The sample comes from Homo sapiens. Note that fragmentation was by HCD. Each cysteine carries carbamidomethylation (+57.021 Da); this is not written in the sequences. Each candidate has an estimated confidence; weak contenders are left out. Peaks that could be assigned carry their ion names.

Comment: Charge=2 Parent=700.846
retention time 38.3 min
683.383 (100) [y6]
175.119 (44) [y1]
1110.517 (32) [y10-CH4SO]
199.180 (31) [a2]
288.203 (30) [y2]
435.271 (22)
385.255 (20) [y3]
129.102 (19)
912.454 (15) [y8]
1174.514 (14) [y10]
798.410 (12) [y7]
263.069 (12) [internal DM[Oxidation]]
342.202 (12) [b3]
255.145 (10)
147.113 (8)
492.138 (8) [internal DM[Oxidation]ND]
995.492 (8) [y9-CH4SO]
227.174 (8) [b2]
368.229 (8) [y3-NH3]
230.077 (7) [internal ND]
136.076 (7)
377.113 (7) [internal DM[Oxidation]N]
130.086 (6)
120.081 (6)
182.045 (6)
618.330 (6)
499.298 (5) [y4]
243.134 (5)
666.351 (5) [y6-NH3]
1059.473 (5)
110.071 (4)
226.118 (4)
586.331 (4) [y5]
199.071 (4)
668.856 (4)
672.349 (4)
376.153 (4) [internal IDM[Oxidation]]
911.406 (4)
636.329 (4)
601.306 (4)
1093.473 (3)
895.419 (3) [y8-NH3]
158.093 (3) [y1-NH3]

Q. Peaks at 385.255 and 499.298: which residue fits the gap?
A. Subtraction gives 114.043, which matches the residue mass of asparagine (N) (114.043).

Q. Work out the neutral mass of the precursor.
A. Subtract 1.00728 from the m/z and multiply the result by 2: 1399.677 Da.

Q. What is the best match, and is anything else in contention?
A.
1. IIDM[Oxidation]NDPSNPIR (confidence 0.99)

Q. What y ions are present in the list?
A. y1, y2, y3, y4, y5, y6, y7, y8 and y10.

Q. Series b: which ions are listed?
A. b2 and b3.

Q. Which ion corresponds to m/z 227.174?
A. The signal at m/z 227.174 is annotated b2: the first 2 residues (II), charge 1+.

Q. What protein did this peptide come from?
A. Clathrin heavy chain 1 (CLTC, Q00610), residues 52 to 63.